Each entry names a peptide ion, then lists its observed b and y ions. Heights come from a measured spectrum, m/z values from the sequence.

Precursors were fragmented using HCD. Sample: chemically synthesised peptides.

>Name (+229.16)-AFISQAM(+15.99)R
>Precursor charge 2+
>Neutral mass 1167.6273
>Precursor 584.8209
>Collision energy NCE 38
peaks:
175.119	100% "y1"
301.207	67% "b1"
322.154	1% "y2"
393.191	1% "y3"
448.276	58% "b2"
561.360	47% "b3"
608.282	3% "y5"
648.392	22% "b4"
721.366	2% "y6"
776.450	25% "b5"
847.488	25% "b6"
868.435	3% "y7"
994.523	2% "b7"

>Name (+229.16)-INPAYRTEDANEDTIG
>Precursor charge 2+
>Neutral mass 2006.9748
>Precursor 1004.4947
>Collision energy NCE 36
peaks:
189.123	6% "y2"
290.171	1% "y3"
343.254	50% "b1"
457.297	50% "b2"
554.350	4% "b3"
587.825	13% "b8 2+"
625.387	18% "b4"
645.338	75% "b9 2+"
680.857	5% "b10 2+"
737.878	11% "b11 2+"
802.399	16% "b12 2+"
833.371	7% "y15 2+"
859.913	100% "b13 2+"
910.437	21% "b14 2+"
966.979	4% "b15 2+"
1174.642	1% "b8"
1220.539	1% "y11"
1289.669	6% "b9"
1383.602	2% "y12"
1454.639	1% "y13"
1474.749	2% "b11"
1551.692	8% "y14"
1665.735	5% "y15"
1718.818	3% "b13"

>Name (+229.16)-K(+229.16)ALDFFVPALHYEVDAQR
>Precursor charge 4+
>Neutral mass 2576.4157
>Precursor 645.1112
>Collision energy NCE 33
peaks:
175.119	11% "y1"
329.736	4% "b2 2+"
374.215	21% "y3"
386.278	7% "b3 2+"
443.792	25% "b4 2+"
489.242	7% "y4"
509.241	32% "y8 2+"
517.326	14% "b5 2+"
566.676	18% "b11 3+"
588.310	14% "y5"
590.860	50% "b6 2+"
621.031	7% "b12 3+"
640.394	100% "b7 2+"
649.828	14% "y11 2+"
664.045	11% "b13 3+"
688.921	11% "b8 2+"
717.353	39% "y6"
724.439	75% "b9 2+"
735.410	7% "b15 3+"
780.981	32% "b10 2+"
880.416	64% "y7"
1017.475	14% "y8"
1279.781	7% "b7"
1298.649	7% "y11"